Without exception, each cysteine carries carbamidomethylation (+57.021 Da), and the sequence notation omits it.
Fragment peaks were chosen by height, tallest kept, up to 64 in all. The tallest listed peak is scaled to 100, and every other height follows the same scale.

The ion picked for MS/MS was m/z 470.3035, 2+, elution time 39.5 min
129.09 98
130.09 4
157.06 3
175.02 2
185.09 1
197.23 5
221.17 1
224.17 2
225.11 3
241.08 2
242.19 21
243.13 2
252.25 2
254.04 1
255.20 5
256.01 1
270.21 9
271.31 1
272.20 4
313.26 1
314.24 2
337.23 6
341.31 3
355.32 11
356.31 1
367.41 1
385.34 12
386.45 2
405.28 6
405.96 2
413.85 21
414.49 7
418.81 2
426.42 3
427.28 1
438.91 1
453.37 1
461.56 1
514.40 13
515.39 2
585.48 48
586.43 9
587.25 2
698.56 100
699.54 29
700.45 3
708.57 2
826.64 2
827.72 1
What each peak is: y2 +PR at 272.20 | y3 +L at 385.34 | y4 +E at 514.40 | y5 +A at 585.48 | y6 +L at 698.56 | y7++ +K at 413.85 | b2 +LK at 242.19 | b3 +L at 355.32 | b4 +A at 426.42 | y2-NH3 at 255.20 | b2-H2O at 224.17 | b2-NH3 at 225.11 | b3-H2O at 337.23 | b3 M+1 at 356.31 | y3 M+1 at 386.45 | y4 M+1 at 515.39 | y5 M+1 at 586.43 | y6 M+1 at 699.54
Top hit: LKLAELPR
Confidence: 99%
Alternative assignments: none found
Molecular formula: C43H78N12O11
Theoretical neutral mass: 938.5913 Da
Error: +1.2 ppm
Intensity explained: 63%
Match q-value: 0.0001
From protein: Small ribosomal subunit protein uS14 (rpsN, A9W4S7)
Location: 46-53
Residues whose order the peaks leave open: P7-R8

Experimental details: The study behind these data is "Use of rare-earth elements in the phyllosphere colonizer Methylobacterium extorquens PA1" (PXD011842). The sample was obtained from Methylorubrum extorquens PA1. Recorded for this sample: strain: PA1; material: bacterial cells. Protein cleavage by trypsin. Fragment spectra were generated by HCD and measured on Orbitrap Fusion. MS2 resolution: low (0.5 m/z tolerance).